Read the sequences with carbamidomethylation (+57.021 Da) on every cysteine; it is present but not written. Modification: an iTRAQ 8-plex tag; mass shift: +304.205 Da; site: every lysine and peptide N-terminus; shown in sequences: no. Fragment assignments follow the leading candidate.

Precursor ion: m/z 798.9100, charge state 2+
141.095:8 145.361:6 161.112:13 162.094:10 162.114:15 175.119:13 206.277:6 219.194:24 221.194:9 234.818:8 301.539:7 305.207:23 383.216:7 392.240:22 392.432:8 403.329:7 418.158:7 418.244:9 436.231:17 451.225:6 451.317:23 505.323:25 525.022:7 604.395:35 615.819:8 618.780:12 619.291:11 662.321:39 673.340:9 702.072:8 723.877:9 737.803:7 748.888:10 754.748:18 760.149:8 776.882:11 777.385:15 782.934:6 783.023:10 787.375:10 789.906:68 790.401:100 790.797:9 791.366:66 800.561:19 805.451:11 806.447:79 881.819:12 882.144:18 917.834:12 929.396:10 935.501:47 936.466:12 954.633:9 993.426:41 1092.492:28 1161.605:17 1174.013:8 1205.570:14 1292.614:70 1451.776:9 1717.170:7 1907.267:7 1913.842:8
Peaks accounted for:
- y1 +R, 175.119
- y3 +FN, 436.231
- y5 +PE, 662.321
- y6 +E, 791.366
- y8 +SD, 993.426
- y9 +V, 1092.492
- y10 +L, 1205.570
- b1 +S, 392.240
- b2 +L, 505.323
- b3 +V, 604.395
- b5 +SD, 806.447
- b6 +E, 935.501
- b8 +PE, 1161.605
- p-18(2+), 789.906
- p-17(2+), 790.401
Candidate: SLVSDEPEFNR
Confidence: confident, 99%
Formula: C62[13C]7H109N18[15N]O24
Calculated mass: 1595.8098 Da
Precursor mass error: -2.7 ppm
Backbone bonds with an ion: 7 of 10
Protein: WHEP-TRS domain-containing protein (PTTT1_LOCUS54084, A0A8J9SGU3)
Residues: 59-69
Organism: Phaeodactylum tricornutum
Precursor neutral mass: 1595.805 Da

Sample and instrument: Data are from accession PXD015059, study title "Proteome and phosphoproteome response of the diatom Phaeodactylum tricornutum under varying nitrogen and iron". The specimen is from Phaeodactylum tricornutum. The sample: material: cells. Peptides were generated by digestion with trypsin. What were the spectra measured on? LTQ Orbitrap Velos.